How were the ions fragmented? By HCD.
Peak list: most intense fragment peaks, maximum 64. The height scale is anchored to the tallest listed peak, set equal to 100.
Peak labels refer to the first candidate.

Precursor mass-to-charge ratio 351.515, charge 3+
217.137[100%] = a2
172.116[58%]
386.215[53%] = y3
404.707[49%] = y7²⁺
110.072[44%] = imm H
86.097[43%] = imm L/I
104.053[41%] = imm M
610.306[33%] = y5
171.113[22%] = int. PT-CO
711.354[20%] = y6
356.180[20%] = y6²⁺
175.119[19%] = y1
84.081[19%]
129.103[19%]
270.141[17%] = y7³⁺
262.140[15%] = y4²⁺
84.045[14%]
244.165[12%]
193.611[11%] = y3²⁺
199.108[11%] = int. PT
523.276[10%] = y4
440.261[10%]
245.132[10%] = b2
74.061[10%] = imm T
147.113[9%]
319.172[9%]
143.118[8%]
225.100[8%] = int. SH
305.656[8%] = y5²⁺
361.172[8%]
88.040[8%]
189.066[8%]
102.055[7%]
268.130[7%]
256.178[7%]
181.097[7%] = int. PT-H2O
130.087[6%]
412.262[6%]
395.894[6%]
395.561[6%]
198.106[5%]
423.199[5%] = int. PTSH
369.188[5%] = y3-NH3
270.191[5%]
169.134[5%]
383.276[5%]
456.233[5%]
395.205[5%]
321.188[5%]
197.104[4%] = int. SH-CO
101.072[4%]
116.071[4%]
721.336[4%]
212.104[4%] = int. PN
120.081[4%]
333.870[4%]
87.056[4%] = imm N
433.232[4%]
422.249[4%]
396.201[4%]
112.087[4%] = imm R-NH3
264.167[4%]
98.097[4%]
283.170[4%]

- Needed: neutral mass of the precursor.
  1051.523 Da, from (m/z − 1.00728) × 3.

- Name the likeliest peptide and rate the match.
  - MLPTSHPNR, 99%